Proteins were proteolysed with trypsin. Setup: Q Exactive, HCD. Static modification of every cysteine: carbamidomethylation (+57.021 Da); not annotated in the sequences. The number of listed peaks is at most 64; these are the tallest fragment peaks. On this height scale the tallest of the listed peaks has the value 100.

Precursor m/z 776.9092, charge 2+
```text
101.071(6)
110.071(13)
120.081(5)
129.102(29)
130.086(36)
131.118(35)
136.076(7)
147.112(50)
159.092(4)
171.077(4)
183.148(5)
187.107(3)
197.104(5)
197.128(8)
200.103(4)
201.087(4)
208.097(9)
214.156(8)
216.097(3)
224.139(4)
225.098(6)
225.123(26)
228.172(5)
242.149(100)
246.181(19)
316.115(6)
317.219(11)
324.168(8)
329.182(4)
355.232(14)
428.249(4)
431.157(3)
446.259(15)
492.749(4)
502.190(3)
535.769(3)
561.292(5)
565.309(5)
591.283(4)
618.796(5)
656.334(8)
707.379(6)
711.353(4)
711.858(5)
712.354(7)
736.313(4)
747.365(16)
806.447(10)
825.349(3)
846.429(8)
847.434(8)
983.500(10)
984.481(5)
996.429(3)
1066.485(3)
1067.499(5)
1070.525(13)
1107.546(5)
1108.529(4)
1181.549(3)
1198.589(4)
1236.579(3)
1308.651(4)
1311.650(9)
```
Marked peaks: 147.112: y1, 246.181: y2, 317.219: y3, 446.259: y4, 561.292: y5, 747.365: y6, 846.429: y7, 983.500: y8, 1070.525: y9, 535.769: y9++, 1198.589: y10, 1311.650: y11, 656.334: y11++, 242.149: b2, 355.232: b3, 707.379: b6, 806.447: b7, 1107.546: b9, 1236.579: b10, 618.796: b10++, 129.102: y1-H2O, 130.086: y1-NH3, 228.172: y2-H2O, 428.249: y4-H2O, 1181.549: y10-NH3, 591.283: y10-NH3++, 711.353: y12-H2O++, 711.858: y12-NH3++, 224.139: b2-H2O, 225.123: b2-NH3, 214.156: a2, 197.104: int(SH-CO), 201.087: int(EA), 216.097: int(QS), 225.098: int(SH), 316.115: int(DEA), 324.168: int(SHV), 329.182: int(LQS), 431.157: int(WDE), 502.190: int(WDEA), 101.071: immonium Q, 110.071: immonium H, 159.092: immonium W, 712.354: y12-NH3++ 13C, 847.434: y7 13C
Rank 1: LQLQSHVWDEAVK (confident)
Modified residues: none
Precursor error: -0.4 ppm
Bond coverage: 11 of 12
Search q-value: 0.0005
Precursor neutral mass: 1551.804 Da
Residues whose order the peaks leave open: L1-Q2